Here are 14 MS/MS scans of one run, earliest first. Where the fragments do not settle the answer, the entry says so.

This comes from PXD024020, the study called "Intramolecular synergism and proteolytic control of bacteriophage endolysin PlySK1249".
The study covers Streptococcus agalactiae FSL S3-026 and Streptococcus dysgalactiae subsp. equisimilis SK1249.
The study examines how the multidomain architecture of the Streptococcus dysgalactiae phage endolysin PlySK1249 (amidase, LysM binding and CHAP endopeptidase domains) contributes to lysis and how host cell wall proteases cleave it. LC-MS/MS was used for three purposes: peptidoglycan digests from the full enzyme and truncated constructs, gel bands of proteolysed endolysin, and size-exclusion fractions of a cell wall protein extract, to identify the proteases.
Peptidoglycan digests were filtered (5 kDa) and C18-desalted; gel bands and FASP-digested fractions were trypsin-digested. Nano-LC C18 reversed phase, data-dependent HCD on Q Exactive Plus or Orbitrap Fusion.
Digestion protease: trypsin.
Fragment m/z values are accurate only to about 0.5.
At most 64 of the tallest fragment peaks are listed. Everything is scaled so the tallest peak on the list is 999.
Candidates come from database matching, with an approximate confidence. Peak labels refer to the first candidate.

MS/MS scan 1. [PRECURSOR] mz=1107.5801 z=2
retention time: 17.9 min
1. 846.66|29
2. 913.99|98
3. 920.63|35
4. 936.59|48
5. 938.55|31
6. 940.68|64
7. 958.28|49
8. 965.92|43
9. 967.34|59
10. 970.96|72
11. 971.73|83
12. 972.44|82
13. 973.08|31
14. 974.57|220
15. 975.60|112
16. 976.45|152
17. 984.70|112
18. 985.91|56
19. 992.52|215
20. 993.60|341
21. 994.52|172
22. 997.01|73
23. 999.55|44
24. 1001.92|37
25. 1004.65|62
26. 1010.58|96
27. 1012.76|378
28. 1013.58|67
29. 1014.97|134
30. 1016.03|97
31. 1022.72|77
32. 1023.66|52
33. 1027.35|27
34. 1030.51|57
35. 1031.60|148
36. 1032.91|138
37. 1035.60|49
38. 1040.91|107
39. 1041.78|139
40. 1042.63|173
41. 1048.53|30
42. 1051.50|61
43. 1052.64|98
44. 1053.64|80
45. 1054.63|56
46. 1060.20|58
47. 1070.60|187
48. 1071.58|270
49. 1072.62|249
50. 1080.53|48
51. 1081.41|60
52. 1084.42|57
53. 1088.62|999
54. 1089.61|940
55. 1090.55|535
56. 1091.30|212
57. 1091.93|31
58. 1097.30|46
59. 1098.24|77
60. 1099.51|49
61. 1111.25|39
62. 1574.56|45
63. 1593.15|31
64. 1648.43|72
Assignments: no assignments
Likeliest peptide: unidentified
Measured neutral mass: 2213.146 Da

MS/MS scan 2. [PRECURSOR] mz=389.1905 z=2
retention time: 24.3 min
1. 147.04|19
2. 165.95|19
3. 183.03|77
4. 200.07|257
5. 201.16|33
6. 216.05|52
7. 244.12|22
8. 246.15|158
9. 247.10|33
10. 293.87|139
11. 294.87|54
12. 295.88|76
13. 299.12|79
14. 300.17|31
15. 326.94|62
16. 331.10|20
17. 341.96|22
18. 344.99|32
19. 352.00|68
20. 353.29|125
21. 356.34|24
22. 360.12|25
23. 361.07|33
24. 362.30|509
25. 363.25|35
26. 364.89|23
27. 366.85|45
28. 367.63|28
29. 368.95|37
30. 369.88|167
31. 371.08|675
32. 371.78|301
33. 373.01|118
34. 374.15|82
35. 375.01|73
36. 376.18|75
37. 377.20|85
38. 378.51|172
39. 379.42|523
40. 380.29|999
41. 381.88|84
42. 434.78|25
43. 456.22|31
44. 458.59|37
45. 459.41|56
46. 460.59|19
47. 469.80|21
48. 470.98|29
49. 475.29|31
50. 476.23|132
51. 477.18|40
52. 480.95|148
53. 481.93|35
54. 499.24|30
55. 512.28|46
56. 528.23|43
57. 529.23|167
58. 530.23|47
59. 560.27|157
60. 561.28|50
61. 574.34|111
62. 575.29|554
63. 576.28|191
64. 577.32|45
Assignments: no assignments
Likeliest peptide: no reliable match
Measured neutral mass: 776.366 Da

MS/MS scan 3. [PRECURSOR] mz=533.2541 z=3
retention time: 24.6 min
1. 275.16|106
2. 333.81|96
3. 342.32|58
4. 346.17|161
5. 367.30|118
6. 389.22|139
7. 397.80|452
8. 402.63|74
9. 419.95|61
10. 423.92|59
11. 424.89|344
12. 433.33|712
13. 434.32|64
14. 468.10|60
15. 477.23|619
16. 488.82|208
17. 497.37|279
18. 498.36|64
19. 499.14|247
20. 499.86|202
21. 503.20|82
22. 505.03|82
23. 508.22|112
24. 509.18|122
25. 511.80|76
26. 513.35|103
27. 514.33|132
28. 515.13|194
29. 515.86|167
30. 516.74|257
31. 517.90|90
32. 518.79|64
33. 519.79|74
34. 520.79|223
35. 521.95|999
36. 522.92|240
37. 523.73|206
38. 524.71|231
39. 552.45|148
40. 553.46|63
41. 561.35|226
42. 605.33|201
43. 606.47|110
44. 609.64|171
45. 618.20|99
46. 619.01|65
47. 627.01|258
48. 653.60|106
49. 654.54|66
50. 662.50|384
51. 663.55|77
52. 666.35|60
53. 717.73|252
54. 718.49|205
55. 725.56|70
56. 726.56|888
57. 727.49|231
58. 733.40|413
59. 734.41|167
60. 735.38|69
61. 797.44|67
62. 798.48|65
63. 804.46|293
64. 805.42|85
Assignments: no assignments
Likeliest peptide: unassigned
Measured neutral mass: 1596.740 Da

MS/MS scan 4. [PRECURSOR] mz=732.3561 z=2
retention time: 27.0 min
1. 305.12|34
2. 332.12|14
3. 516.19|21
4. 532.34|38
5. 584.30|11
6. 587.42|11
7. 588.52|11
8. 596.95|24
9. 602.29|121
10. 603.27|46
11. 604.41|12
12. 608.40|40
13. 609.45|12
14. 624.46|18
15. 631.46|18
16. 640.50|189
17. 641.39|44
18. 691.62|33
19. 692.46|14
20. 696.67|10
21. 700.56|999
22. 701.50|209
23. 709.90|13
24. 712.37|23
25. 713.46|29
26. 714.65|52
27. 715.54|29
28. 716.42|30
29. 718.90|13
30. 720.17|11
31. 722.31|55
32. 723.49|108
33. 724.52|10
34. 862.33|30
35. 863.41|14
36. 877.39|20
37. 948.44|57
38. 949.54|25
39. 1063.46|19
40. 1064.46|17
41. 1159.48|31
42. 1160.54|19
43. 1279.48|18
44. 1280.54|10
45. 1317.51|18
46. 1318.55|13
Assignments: y12^2+ = 640.50, y6 = 602.29, prec-H2O^2+ = 723.49, y9 = 948.44, y6 isotope = 603.27, y10^2+ = 532.34, y3 = 305.12, b11 = 1159.48, b8 = 862.33, y7-NH3 = 713.46, y9 isotope = 949.54, y11^2+ = 596.95, y7-H2O = 712.37, b5 = 516.19, b11 isotope = 1160.54, b13 = 1317.51, b8 isotope = 863.41, b13 isotope = 1318.55
Likeliest peptide: AISEDAM[+15.9949]KPAESAK
ID confidence: firm
Could also be: none found
Precursor mass error: +0.2 ppm
Explained intensity: 32%
Measured neutral mass: 1462.698 Da

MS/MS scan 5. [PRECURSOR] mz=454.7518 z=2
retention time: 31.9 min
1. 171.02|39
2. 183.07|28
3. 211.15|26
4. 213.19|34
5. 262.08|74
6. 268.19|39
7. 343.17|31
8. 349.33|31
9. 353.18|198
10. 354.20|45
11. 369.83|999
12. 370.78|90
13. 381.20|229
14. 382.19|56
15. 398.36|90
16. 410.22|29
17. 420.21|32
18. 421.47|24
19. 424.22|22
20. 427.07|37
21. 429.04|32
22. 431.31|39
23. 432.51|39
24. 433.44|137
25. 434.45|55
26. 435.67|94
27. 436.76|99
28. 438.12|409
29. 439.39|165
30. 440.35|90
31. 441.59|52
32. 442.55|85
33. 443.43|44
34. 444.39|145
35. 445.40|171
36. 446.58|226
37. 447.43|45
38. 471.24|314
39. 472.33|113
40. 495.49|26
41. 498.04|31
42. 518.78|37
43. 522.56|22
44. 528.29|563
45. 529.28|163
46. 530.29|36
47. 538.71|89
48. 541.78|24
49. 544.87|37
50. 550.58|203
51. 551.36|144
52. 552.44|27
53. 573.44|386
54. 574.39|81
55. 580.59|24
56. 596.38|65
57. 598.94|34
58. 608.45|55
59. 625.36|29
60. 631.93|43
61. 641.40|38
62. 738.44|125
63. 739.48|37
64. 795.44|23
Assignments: no assignments
Likeliest peptide: none found
Measured neutral mass: 907.489 Da

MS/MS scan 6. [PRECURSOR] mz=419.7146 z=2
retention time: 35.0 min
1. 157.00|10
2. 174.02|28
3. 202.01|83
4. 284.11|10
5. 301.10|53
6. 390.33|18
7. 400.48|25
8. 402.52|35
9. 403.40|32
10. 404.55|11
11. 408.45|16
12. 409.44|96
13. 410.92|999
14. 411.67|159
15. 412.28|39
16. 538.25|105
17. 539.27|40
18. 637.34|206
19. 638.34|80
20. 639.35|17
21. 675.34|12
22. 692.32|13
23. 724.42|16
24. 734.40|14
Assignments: prec-H2O^2+ = 410.92, y5 = 637.34, prec-NH3^2+ = 411.67, y4 = 538.25, b2 = 202.01, y5 isotope = 638.34, b3 = 301.10, y4 isotope = 539.27, a2 = 174.02, b6 = 692.32, b3-NH3 = 284.11
Likeliest peptide: NSVDYIK
ID confidence: fair
Could also be: none found
Measured neutral mass: 837.415 Da

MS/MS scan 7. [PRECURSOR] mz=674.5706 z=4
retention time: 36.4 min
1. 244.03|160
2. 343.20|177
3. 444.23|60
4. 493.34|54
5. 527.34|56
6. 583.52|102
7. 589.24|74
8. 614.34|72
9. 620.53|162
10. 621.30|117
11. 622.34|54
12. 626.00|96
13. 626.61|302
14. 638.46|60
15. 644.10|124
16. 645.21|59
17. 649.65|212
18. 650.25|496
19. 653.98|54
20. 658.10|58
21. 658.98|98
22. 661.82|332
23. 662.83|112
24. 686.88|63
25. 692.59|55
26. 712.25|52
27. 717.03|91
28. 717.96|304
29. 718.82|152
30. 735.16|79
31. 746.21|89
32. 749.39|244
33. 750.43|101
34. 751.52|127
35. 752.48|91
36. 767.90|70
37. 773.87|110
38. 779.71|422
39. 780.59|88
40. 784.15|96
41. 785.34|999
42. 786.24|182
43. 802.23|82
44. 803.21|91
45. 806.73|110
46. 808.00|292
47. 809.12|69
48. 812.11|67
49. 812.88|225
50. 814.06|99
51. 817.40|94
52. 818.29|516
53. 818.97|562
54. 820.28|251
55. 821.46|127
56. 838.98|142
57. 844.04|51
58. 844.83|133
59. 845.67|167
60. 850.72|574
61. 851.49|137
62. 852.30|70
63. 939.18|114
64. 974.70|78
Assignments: y21^3+ = 785.34, y22^3+ = 818.29, y19^3+ = 717.96, y7 = 820.28, y6 = 749.39, b3 = 343.20, b2 = 244.03, b14-H2O^2+ or y20^3+ = 751.52, y7 isotope = 821.46, y6 isotope = 750.43, b15^2+ = 817.40, b13^2+ = 717.03, a6 = 614.34, b4 = 444.23, b5-H2O = 527.34, y4 = 493.34
Likeliest peptide: DQVTTPQVVNHVNSNNQAQQM[+15.9949]AQK
ID confidence: good
Could also be: none found
Precursor mass error: -9.2 ppm
Explained intensity: 33%
Measured neutral mass: 2694.253 Da

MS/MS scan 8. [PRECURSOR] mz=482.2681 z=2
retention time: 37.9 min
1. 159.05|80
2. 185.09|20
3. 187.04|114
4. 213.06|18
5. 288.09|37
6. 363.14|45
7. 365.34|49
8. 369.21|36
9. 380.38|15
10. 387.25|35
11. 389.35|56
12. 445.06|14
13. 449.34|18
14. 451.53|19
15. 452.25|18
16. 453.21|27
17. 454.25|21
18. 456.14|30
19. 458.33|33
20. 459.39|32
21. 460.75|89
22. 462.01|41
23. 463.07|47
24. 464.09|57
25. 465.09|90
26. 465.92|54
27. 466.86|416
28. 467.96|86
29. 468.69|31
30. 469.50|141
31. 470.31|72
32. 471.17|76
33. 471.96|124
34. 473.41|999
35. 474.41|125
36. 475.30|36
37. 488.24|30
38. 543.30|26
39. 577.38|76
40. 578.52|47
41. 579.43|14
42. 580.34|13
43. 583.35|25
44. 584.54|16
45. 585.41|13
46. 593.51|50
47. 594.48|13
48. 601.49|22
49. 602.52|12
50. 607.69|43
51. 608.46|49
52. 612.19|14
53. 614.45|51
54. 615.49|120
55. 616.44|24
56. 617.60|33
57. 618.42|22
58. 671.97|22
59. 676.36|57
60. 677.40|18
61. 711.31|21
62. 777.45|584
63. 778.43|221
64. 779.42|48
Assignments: prec-H2O^2+ = 473.41, y7 = 777.45, y7 isotope = 778.43, b2 = 187.04, a2 = 159.05, y5 = 577.38, y6 = 676.36, y3 = 363.14, b3 = 288.09, b4-H2O = 369.21, b4 = 387.25, y4-H2O = 458.33, b5 = 488.24, b6-H2O = 583.35, b6 = 601.49, y6 isotope = 677.40
Likeliest peptide: SVTVTISEK
ID confidence: tentative
Could also be: none found
Measured neutral mass: 962.522 Da

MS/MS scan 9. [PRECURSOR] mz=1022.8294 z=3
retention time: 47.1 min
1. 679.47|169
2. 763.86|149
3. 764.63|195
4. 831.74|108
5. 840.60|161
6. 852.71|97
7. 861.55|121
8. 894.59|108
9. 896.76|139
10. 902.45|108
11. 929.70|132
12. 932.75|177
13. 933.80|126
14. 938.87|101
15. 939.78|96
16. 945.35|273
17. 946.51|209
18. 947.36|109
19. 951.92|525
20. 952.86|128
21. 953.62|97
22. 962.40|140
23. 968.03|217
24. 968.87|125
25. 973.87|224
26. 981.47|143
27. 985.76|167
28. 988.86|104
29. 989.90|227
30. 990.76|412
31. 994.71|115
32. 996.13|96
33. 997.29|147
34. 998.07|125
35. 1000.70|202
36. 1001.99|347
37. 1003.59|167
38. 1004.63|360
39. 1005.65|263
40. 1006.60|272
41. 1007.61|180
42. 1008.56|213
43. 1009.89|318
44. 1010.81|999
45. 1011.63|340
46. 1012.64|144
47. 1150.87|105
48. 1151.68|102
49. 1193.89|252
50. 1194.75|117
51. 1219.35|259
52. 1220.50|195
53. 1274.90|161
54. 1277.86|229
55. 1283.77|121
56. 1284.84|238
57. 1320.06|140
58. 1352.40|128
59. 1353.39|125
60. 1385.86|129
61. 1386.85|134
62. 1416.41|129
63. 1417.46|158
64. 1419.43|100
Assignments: y18^2+ = 1001.99, y23^2+ = 1284.84, b19^2+ = 989.90, b18^2+ = 932.75, b26^2+ = 1417.46, y24^2+ = 1320.06, b13 isotope = 1386.85, b13 = 1385.86
Likeliest peptide: IVNTAEHELGHALGLGHNDQQHSVM[+15.9949]QSK
ID confidence: fair
Could also be: none found
Measured neutral mass: 3065.466 Da

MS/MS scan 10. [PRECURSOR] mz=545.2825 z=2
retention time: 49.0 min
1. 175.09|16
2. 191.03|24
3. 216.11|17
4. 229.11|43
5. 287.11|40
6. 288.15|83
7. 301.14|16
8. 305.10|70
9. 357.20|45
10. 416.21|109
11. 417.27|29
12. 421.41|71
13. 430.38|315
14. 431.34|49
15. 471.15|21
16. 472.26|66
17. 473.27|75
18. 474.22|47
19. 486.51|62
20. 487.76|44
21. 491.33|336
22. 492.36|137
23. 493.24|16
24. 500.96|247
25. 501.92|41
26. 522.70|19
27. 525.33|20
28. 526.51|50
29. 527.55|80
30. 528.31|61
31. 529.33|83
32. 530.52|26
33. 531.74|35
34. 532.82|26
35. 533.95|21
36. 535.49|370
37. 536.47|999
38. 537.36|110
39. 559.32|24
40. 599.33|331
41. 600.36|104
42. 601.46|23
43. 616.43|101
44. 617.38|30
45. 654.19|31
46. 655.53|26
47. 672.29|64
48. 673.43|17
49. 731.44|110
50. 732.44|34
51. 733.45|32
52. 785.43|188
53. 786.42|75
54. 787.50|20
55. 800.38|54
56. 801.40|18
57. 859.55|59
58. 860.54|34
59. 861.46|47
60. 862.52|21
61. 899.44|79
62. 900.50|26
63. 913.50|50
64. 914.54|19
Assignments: no assignments
Likeliest peptide: unknown
Measured neutral mass: 1088.550 Da

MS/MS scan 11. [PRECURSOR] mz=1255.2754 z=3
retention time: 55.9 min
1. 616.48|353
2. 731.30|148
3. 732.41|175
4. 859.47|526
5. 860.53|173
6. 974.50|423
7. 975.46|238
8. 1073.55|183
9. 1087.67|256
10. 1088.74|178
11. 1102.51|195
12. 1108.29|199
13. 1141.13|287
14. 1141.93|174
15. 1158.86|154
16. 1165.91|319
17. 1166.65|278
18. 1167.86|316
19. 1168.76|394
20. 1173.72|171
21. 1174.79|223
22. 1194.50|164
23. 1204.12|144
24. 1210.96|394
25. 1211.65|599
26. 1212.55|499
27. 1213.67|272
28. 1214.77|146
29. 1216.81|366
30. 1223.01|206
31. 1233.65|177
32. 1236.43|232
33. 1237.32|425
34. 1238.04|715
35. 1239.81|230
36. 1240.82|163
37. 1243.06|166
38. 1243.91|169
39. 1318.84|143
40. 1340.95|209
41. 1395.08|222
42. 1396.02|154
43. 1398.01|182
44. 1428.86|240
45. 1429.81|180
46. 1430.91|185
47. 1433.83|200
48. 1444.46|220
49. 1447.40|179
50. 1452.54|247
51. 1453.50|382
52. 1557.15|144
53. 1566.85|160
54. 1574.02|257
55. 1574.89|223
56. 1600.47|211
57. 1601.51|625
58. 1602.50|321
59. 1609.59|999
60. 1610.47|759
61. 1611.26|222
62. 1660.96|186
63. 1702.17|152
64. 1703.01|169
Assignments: y7 = 859.47, y8 = 974.50, b22^2+ = 1210.96, b26^2+ = 1453.50, y5 = 616.48, y20^2+ or b21-H2O^2+ = 1166.65, y9 = 1087.67, y8 isotope = 975.46, b26-H2O^2+ = 1444.46, b20^2+ = 1102.51, y29^2+ = 1660.96, y9 isotope = 1088.74, y7 isotope = 860.53, y6 = 731.30, b12 = 1318.84
Likeliest peptide: DQVTTPQVVNHVNSNNQAQQM[+15.9949]AQKLDQDSIQLR
ID confidence: good
Could also be: none found
Precursor mass error: -8.0 ppm
Explained intensity: 23%
Measured neutral mass: 3762.804 Da

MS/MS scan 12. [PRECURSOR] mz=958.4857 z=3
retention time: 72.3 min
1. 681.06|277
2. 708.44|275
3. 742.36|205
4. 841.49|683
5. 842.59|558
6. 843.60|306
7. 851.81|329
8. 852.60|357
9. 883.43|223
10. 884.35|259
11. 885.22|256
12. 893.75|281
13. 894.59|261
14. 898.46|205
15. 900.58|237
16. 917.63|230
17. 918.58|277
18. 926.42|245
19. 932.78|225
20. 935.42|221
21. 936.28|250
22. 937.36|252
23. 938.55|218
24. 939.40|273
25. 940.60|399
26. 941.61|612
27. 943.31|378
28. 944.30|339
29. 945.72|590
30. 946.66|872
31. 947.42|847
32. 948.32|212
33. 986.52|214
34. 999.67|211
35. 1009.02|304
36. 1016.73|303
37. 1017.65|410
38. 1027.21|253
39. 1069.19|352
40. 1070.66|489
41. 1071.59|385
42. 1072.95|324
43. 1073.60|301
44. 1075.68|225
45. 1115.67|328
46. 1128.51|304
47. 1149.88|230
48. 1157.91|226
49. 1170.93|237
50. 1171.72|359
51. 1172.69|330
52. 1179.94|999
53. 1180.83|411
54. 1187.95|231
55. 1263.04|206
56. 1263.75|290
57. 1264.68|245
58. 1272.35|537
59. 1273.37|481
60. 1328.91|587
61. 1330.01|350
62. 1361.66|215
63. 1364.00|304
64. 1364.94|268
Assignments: y8 = 841.49, b25^2+ = 1328.91, b24^2+ = 1272.35, y10 = 1070.66, y10 isotope = 1071.59, y11 = 1171.72, y11 isotope = 1172.69, b17-H2O^2+ = 893.75, b13^2+ = 681.06, b9 = 986.52
Likeliest peptide: QAISNWNATGAFVLQTTDNPNADIIAK
ID confidence: good
Could also be: none found
Precursor mass error: -0.1 ppm
Explained intensity: 19%
Measured neutral mass: 2872.435 Da

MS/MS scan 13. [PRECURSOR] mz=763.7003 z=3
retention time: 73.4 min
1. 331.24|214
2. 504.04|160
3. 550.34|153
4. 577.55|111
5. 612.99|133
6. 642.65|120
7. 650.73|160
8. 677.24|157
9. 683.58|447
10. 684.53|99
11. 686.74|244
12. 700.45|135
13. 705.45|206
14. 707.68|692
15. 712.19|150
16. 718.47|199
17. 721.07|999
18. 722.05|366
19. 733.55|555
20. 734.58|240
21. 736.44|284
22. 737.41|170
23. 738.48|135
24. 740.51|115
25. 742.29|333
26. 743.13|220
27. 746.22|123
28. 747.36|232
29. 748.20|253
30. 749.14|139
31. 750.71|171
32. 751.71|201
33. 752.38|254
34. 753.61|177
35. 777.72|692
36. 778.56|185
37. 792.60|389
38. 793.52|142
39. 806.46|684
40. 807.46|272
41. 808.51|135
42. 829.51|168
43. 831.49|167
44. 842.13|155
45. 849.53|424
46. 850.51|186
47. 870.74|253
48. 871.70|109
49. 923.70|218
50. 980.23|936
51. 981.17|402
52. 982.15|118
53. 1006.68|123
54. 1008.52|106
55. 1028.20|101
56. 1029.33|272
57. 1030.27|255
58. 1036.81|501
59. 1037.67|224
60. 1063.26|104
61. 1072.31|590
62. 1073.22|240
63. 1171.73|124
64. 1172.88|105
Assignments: y13^2+ = 721.07, b18^2+ = 980.23, y14^2+ = 777.72, y7 = 806.46, b20^2+ = 1072.31, b14-H2O^2+ = 733.55, b19^2+ = 1036.81, b8 = 849.53, b14^2+ = 742.29, b7 = 736.44, y7 isotope = 807.46, y16^2+ = 870.74, y3 = 331.24, b7-H2O = 718.47, b8 isotope = 850.51, b7 isotope = 737.41, b8-H2O = 831.49, y9^2+ = 504.04, b5 = 550.34, y11^2+ = 612.99, y9 = 1006.68, b12^2+ = 642.65, y10^2+ = 577.55
Likeliest peptide: YGDTLSVISEAM[+15.9949]SIDM[+15.9949]NVLAK
ID confidence: good
Could also be: none found
Precursor mass error: -5.5 ppm
Explained intensity: 49%
Measured neutral mass: 2288.079 Da

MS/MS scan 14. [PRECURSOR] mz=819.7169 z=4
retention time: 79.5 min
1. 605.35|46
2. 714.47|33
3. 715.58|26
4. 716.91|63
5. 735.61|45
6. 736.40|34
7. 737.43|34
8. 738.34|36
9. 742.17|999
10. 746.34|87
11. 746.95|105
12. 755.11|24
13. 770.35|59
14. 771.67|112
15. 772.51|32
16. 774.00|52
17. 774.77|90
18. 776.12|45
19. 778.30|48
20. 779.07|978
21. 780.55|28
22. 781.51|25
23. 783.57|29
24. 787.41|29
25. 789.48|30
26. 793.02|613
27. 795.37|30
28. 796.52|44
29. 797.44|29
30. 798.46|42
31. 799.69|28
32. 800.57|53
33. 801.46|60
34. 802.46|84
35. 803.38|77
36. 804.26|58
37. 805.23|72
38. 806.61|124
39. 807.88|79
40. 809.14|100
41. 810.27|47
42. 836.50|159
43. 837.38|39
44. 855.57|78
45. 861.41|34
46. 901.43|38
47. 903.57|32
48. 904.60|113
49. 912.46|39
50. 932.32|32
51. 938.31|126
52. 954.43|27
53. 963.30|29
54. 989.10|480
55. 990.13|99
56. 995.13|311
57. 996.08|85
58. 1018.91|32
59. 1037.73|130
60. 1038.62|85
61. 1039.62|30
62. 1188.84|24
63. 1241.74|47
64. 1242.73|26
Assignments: no assignments
Likeliest peptide: unassigned
Measured neutral mass: 3274.838 Da